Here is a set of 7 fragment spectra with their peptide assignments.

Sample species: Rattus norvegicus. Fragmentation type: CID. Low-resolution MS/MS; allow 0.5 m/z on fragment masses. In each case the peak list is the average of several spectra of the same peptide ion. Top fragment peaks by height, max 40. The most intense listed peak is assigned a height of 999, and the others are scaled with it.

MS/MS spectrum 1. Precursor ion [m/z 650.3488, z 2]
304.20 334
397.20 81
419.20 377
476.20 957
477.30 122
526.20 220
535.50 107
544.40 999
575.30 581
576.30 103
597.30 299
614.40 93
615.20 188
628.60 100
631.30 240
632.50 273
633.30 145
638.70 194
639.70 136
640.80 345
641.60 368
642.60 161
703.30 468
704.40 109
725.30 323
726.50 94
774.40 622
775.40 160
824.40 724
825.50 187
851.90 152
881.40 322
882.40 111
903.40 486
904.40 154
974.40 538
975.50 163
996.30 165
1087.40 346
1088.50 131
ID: LVIAEAQVGDER
Match probability: 99%
Not ruled out: -
Molecular formula: C55H94N16O20
Residues whose order the peaks leave open: L1-V2, E11-R12
Annotated peaks: 304.20 [y2] | 397.20 [b4] | 419.20 [y3] | 476.20 [y4] | 477.30 [y4 isotope] | 526.20 [b5] | 544.40 [y10^2] | 575.30 [y5] | 576.30 [y5 isotope] | 597.30 [b6] | 641.60 [p-H2O^2] | 703.30 [y6] | 704.40 [y6 isotope] | 725.30 [b7] | 774.40 [y7] | 775.40 [y7 isotope] | 824.40 [b8] | 825.50 [b8 isotope] | 881.40 [b9] | 882.40 [b9 isotope] | 903.40 [y8] | 904.40 [y8 isotope] | 974.40 [y9] | 975.50 [y9 isotope] | 996.30 [b10] | 1087.40 [y10] | 1088.50 [y10 isotope]

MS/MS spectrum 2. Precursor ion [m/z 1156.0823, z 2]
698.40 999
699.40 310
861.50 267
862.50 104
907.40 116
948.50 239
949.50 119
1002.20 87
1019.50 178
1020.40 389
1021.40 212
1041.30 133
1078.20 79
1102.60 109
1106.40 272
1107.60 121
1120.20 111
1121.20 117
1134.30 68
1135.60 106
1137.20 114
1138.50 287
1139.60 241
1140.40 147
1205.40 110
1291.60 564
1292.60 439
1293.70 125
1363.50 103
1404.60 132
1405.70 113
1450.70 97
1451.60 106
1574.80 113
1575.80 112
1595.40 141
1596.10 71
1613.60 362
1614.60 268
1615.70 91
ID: MVFGAC[Carbamidomethyl]AGLIGQSASYPLDVVR
Match probability: 90%
Not ruled out: -
Molecular formula: C102H163N27O30S2
Residues whose order the peaks leave open: M1-A7, G8-L9, G11-Q12, P17-R22
Annotated peaks: 698.40 [y6] | 699.40 [y6 isotope] | 861.50 [y7] | 862.50 [y7 isotope] | 907.40 [b9] | 948.50 [y8] | 949.50 [y8 isotope] | 1019.50 [y9] | 1020.40 [b10] | 1021.40 [b10 isotope] | 1106.40 [y10] | 1107.60 [y10 isotope] | 1205.40 [b12] | 1291.60 [y12] | 1363.50 [b14] | 1404.60 [y13] | 1405.70 [y13 isotope] | 1450.70 [b15] | 1451.60 [b15 isotope] | 1574.80 [y15] | 1575.80 [y15 isotope] | 1613.60 [b16] | 1614.60 [b16 isotope]

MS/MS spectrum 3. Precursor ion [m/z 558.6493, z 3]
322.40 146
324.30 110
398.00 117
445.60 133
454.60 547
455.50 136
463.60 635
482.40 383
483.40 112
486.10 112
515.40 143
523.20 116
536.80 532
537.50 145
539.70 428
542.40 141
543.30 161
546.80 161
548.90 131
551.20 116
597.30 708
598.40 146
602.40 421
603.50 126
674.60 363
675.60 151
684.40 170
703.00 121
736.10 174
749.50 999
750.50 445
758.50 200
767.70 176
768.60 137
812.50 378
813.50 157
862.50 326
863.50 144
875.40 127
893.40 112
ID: LRPDDSKIFSLQVR
Match probability: 99%
Not ruled out: -
Molecular formula: C74H124N22O22
Residues whose order the peaks leave open: L1-R2, P3-D4, L11-R14
Annotated peaks: 463.60 [b8^2] | 482.40 [b4] | 483.40 [b4 isotope] | 515.40 [y4] | 536.80 [b9^2] | 539.70 [y9^2] | 597.30 [b5 or y10^2] | 602.40 [y5] | 603.50 [y5 isotope] | 684.40 [b6] | 703.00 [y12^2] | 749.50 [y6] | 812.50 [b7] | 813.50 [b7 isotope] | 862.50 [y7] | 863.50 [y7 isotope]

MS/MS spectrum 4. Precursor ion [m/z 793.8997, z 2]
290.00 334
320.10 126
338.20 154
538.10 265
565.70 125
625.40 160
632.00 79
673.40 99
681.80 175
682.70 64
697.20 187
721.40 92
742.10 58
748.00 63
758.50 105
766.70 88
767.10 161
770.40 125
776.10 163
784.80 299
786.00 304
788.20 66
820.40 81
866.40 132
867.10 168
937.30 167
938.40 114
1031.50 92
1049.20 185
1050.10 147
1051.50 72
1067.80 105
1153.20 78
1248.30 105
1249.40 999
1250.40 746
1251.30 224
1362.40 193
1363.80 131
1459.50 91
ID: HSLPSQAVNDSYLR
Match probability: 90%
Not ruled out: -
Molecular formula: C68H107N21O23
Residues whose order the peaks leave open: H1-S2, P4-Q6, N9-D10, S11-R14
Annotated peaks: 320.10 [b3-H2O] | 338.20 [b3] | 538.10 [y4] | 625.40 [y11^2] | 632.00 [b6-H2O] | 681.80 [y12^2] | 721.40 [b7] | 767.10 [y6] | 784.80 [p-H2O^2] | 820.40 [b8] | 866.40 [y7] | 937.30 [y8] | 938.40 [y8 isotope] | 1031.50 [b10-H2O] | 1049.20 [b10] | 1050.10 [b10 isotope] | 1249.40 [y11] | 1250.40 [y11 isotope] | 1362.40 [y12]

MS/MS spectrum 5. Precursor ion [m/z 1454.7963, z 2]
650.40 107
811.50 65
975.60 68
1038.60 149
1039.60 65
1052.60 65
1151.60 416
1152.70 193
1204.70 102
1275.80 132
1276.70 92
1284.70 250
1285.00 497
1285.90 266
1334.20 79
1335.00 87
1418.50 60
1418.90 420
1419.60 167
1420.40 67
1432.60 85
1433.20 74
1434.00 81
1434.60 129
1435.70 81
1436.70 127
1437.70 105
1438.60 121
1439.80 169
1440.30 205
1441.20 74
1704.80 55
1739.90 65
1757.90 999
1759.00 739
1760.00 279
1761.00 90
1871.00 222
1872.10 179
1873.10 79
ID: IQVPQVMLELPGTQVAGGDLLVGEGIFK
Match probability: 90%
Not ruled out: -
Molecular formula: C132H218N32O39S
Residues whose order the peaks leave open: I1-Q2, P4-E9, P11-V15, G17-D19, L20-V22, G23-K28
Annotated peaks: 650.40 [y6] | 975.60 [y9] | 1038.60 [b9] | 1039.60 [b9 isotope] | 1151.60 [b10] | 1152.70 [b10 isotope] | 1204.70 [y12] | 1275.80 [y13] | 1276.70 [y13 isotope] | 1285.00 [y25^2] | 1334.20 [y26^2] | 1704.80 [b16] | 1739.90 [y18-H2O] | 1757.90 [y18] | 1759.00 [y18 isotope] | 1871.00 [y19] | 1872.10 [y19 isotope]

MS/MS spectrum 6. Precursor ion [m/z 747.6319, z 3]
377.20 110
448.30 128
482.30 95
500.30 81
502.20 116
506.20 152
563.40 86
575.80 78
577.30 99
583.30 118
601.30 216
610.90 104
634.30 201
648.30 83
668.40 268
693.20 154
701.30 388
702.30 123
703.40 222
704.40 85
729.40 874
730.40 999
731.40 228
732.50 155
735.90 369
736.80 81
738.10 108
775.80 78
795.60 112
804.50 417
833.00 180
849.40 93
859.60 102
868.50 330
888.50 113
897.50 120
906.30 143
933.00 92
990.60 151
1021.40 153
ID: NDFEQGSQGQEGDSNAEGEDK
Match probability: 99%
Not ruled out: -
Molecular formula: C87H129N27O43
Residues whose order the peaks leave open: N1-F3, S7-Q8, G9-Q10, G12-D13, S14-N15, G18-E19, D20-K21
Annotated peaks: 377.20 [b3] | 448.30 [y4] | 506.20 [b4] | 575.80 [y11^2] | 577.30 [y5] | 610.90 [b11^2] | 634.30 [b5] | 648.30 [y6] | 668.40 [y13^2] | 775.80 [y15^2] | 804.50 [y16^2] | 833.00 [b16^2] | 849.40 [y8] | 868.50 [y17^2] | 888.50 [b17-H2O^2 or b8-H2O] | 897.50 [b17^2] | 906.30 [b8] | 933.00 [y18^2] | 990.60 [b19^2] | 1021.40 [y10]

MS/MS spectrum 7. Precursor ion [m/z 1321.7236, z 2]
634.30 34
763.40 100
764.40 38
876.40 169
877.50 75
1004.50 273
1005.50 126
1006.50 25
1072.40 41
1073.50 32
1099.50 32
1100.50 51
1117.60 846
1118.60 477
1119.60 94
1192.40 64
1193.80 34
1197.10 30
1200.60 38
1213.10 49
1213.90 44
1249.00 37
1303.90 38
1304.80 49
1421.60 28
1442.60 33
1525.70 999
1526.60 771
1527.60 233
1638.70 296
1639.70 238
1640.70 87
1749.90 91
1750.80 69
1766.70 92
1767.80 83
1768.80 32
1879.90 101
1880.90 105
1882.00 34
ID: LHQLAAELQLPDLQLEEALEAVAK
Match probability: 90%
Not ruled out: -
Molecular formula: C118H196N30O38
Residues whose order the peaks leave open: L1-A6, P11-L13, L15-V22, A23-K24
Annotated peaks: 634.30 [b6] | 763.40 [b7] | 764.40 [b7 isotope] | 876.40 [b8] | 877.50 [b8 isotope] | 1004.50 [b9] | 1005.50 [b9 isotope] | 1072.40 [y10] | 1073.50 [y10 isotope] | 1099.50 [b10-H2O] | 1100.50 [b10-NH3] | 1117.60 [b10] | 1118.60 [b10 isotope] | 1200.60 [y11] | 1213.10 [b22^2] | 1442.60 [b13] | 1525.70 [y14] | 1526.60 [y14 isotope] | 1638.70 [y15] | 1639.70 [y15 isotope] | 1749.90 [y16-NH3] | 1750.80 [y16-NH3 isotope] | 1766.70 [y16] | 1767.80 [y16 isotope] | 1879.90 [y17] | 1880.90 [y17 isotope]